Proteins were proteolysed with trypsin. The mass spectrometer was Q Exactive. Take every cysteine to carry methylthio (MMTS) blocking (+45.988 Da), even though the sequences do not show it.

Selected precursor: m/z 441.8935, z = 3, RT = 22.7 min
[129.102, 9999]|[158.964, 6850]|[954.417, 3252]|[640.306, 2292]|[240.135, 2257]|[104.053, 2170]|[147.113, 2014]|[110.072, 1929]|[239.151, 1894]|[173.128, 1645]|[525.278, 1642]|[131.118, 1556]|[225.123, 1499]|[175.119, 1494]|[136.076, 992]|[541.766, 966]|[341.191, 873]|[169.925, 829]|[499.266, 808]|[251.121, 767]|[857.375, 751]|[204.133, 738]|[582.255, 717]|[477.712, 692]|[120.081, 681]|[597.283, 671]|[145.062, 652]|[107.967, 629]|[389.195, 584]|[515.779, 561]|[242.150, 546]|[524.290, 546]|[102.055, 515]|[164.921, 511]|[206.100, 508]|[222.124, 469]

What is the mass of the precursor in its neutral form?
It comes to 1322.659 Da, via (m/z − 1.00728) × 3.

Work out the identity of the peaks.
147.113 y1 +K; 204.133 y2 +G; 341.191 y3 +H; 499.266 y5 +GT; 857.375 y8 +DEN; 954.417 y9 +P; 477.712 y9^2; 541.766 y10^2 +K; 242.150 b2 +LQ; 129.102 y1-H2O; 597.283 y11-NH3^2; 225.123 b2-NH3; 102.055 imm(E); 110.072 imm(H)

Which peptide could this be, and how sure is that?
LQKPDENGTHGK, confident, 99%